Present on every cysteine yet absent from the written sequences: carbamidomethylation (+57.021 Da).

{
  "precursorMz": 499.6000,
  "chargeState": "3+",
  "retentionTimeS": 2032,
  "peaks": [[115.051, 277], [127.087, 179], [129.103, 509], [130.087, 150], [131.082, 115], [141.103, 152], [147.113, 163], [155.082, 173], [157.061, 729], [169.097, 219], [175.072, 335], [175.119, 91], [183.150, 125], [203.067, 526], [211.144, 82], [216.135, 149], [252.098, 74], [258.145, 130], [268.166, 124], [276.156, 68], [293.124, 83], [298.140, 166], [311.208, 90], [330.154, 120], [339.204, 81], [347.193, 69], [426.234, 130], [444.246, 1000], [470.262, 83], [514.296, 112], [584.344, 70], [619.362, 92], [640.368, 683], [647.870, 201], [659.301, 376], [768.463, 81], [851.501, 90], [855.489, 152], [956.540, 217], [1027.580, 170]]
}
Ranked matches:
* SDGPLATSKPVPAEK, 0.90
Mods: none
Theoretical neutral mass: 1495.7882 Da
Precursor error: -6.7 ppm
Share of listed intensity explained: 75%
Bonds covered: 11 of 14
Source protein: Signal recognition particle receptor subunit alpha (SRPRA, P08240)
Residues: 177-191
Observed mass: 1495.778 Da
Ions assigned:
- y4, 444.246
- y6, 640.368
- b2, 203.067
- y1-H2O, 129.103
- a2, 175.072
- internal-PA, 169.097
- y9, 956.540
- y13^2, 647.870
- internal-GP-CO, 127.087
- internal-GP, 155.082
- y10, 1027.580
- internal-PAE, 298.140
- y1, 147.113
- internal-PA-CO, 141.103
- y8, 855.489
- y1-NH3, 130.087
- internal-SK, 216.135
- y4-H2O, 426.234
- y2-H2O, 258.145
- internal-PL-CO, 183.150
- internal-GPL, 268.166
- y10^2, 514.296
- y12^2, 619.362
- y9-NH3^2, 470.262
- internal-PL, 211.144
- y7, 768.463
- internal-GPLA, 339.204
- y3, 347.193
- y2, 276.156

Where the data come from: The sample derives from Homo sapiens. Fragmentation type: HCD.